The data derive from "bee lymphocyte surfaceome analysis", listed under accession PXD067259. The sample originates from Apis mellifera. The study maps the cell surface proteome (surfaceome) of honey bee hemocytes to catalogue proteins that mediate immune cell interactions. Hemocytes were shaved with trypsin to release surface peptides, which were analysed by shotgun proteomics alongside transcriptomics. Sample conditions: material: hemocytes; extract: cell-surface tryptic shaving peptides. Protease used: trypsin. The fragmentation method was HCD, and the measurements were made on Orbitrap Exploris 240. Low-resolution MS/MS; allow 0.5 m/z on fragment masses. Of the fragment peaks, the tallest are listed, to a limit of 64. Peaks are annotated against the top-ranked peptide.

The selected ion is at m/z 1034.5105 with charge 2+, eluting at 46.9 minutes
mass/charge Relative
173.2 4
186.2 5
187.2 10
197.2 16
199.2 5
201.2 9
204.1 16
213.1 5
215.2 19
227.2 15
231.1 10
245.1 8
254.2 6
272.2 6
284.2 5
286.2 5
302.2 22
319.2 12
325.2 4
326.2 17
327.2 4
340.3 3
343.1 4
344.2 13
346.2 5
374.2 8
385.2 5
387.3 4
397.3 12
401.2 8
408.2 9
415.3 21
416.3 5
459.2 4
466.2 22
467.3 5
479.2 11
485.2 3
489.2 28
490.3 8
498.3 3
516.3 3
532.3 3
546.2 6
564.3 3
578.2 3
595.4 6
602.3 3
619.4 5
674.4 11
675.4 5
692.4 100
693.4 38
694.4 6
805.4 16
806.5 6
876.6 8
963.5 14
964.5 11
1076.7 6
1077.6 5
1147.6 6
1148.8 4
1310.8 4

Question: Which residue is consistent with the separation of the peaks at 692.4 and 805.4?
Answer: For a gap of 113.0, the match is leucine or isoleucine (L/I), with residue mass 113.1.

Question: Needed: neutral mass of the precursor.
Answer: Applying (m/z − 1.00728) × 2 yields 2067.006 Da.

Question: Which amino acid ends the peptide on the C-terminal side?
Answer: K, that is, lysine.

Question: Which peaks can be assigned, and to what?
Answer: {"204.1": "y2", "319.2": "y3", "466.2": "y4", "595.4": "y5", "692.4": "y6", "805.4": "y7", "876.6": "y8", "963.5": "y9", "1076.7": "y10", "1147.6": "y11", "1310.8": "y12", "215.2": "b2", "344.2": "b3", "415.3": "b4", "186.2": "y2-H2O", "302.2": "y3-NH3", "578.2": "y5-NH3", "674.4": "y6-H2O", "197.2": "b2-H2O", "326.2": "b3-H2O", "397.3": "b4-H2O", "387.3": "a4", "187.2": "a2 or y2-NH3", "416.3": "b4 iso1", "467.3": "y4 iso1", "693.4": "y6 iso1", "806.5": "y7 iso1", "964.5": "y9 iso1", "1148.8": "y11 iso1"}

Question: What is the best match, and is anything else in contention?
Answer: LTEAVDEYAISALPEFDGK (0.99)

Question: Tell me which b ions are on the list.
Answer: b2, b3 and b4.

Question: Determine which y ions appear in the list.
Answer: y2, y3, y4, y5, y6, y7, y8, y9, y10, y11 and y12.